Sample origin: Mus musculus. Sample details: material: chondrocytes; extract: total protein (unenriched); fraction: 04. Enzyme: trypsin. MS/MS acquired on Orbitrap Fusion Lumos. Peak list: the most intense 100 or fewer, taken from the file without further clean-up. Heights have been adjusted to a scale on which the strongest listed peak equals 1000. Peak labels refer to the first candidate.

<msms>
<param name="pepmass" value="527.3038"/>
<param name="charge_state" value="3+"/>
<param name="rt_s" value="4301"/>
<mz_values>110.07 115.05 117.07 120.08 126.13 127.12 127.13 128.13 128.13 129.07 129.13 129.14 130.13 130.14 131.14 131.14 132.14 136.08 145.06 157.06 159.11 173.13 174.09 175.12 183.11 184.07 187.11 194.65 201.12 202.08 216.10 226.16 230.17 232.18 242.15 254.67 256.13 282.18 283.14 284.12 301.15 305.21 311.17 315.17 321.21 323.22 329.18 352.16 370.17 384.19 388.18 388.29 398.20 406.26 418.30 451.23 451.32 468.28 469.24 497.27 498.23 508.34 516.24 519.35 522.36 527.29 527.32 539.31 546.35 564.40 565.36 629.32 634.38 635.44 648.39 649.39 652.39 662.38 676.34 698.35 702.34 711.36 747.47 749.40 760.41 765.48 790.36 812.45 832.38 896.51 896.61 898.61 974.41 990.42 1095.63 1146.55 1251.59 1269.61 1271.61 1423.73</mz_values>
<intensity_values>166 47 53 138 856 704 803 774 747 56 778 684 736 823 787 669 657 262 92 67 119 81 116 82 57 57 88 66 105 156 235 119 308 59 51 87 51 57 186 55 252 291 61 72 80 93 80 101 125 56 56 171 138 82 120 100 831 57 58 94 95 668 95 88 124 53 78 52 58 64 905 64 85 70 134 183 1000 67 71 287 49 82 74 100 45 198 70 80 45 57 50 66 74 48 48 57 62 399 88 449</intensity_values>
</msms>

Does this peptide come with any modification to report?
Yes. Modification list: a TMTpro tag on K13.

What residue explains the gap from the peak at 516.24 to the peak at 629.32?
Measured gap 113.08 versus residue mass 113.08: a match to leucine or isoleucine (L/I).

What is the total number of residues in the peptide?
Residues: 13.

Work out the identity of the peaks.
451.32 = y1+ +K[+304.2071], 226.16 = y1++, 508.34 = y2+ +G, 254.67 = y2++, 565.36 = y3+ +G, 652.39 = y4+ +S, 765.48 = y5+ +L, 202.08 = b2+ +NS, 301.15 = b3+ +V, 388.18 = b4+ +S, 516.24 = b5+ +Q, 629.32 = b6+ +I, 634.38 = y4-H2O+, 747.47 = y5-H2O+, 184.07 = b2-H2O+, 283.14 = b3-H2O+, 284.12 = b3-NH3+, 370.17 = b4-H2O+, 498.23 = b5-H2O+, 698.35 = b7-H2O+, 174.09 = a2+, 115.05 = int(GG), 117.07 = int(SG-CO), 145.06 = int(SG), 159.11 = int(SV-CO), 173.13 = int(IS-CO), 183.11 = int(IS-H2O), 187.11 = int(SV), 201.12 = int(IS), 216.10 = int(SQ), 242.15 = int(QI), 311.17 = int(SQI-H2O), 315.17 = int(VSQ), 329.18 = int(SQI), 305.21 = intact tag, 126.13 = reporter ion, 127.12 = reporter ion, 127.13 = reporter ion, 128.13 = reporter ion, 128.13 = reporter ion, 129.13 = reporter ion, 129.14 = reporter ion, 130.13 = reporter ion, 130.14 = reporter ion, 131.14 = reporter ion, 131.14 = reporter ion, 132.14 = reporter ion

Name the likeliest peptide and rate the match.
#1 NSVSQISVLSGGK[+304.2071] - 0.99

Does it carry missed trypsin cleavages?
No missed cleavages.

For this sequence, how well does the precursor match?
The computed m/z is 527.3040; the error is therefore -0.4 ppm.

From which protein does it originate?
Actin-related protein 2/3 complex subunit 1B (Arpc1b, Q9WV32), residues 327 to 339.

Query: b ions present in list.
b2, b3, b4, b5 and b6.